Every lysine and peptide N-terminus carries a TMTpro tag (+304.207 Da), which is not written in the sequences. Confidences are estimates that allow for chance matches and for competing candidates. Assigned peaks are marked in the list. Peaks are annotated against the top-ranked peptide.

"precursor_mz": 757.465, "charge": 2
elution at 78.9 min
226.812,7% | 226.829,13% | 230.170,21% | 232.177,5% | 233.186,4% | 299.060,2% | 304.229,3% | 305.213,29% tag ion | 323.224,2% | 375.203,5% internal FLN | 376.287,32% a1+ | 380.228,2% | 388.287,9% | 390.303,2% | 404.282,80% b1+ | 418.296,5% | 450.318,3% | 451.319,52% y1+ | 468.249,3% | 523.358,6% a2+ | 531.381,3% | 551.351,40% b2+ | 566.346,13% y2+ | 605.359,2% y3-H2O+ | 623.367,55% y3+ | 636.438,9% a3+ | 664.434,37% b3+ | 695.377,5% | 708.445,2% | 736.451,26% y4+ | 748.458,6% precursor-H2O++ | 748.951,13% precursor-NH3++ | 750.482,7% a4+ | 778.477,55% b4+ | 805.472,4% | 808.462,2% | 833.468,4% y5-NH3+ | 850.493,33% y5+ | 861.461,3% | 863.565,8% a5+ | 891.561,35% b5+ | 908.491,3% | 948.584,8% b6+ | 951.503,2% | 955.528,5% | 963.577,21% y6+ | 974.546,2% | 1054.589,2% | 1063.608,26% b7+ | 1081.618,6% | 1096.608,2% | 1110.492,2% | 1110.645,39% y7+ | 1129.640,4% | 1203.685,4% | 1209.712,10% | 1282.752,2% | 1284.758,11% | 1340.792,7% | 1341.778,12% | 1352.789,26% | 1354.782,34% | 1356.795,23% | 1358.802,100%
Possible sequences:
- VFLNIGDK, 99%
Modified residues: only the fixed ones; Calculated mass: 1512.9161 Da; Matched intensity: 64%; Bonds covered: 7 of 7; Observed mass: 1512.915 Da; Residues whose order the peaks leave open: none

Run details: Enzyme used for proteolysis: trypsin. MS/MS acquired on Orbitrap Fusion Lumos.